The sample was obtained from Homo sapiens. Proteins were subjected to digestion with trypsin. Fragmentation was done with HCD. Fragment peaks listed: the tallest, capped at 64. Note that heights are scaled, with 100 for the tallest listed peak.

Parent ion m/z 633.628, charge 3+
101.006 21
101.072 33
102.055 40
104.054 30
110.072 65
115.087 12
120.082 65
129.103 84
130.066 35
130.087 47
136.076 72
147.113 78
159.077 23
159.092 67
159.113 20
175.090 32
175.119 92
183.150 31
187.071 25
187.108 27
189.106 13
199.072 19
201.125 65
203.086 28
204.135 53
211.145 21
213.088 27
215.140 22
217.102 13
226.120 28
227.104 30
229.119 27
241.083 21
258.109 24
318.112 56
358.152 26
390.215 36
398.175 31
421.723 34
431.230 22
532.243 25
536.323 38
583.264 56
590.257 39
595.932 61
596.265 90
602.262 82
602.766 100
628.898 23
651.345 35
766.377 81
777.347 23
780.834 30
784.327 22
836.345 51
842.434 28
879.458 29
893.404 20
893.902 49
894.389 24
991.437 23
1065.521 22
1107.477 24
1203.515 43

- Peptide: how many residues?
  The peptide has 16 residues.

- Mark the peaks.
  101.072 [Q immonium], 102.055 [E immonium], 110.072 [H immonium], 129.103 [y1-H2O+], 130.087 [y1-NH3+], 136.076 [Y immonium], 147.113 [y1+], 159.092 [W immonium], 183.150 [a2+], 187.108 [y2-NH3+], 204.135 [y2+], 211.145 [b2+], 358.152 [internal GYH], 390.215 [y3+], 583.264 [internal PQGYH], 595.932 [y15+++], 596.265 [y15+++ isotope], 602.262 [y10++], 602.766 [y10++ isotope], 777.347 [y6+], 780.834 [y13++], 836.345 [y14-NH3++], 893.404 [y15++], 991.437 [y8+], 1203.515 [y10+]

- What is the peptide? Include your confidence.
    LPQGYHPN[Deamidated]DVEEEWGK (prob. 0.99)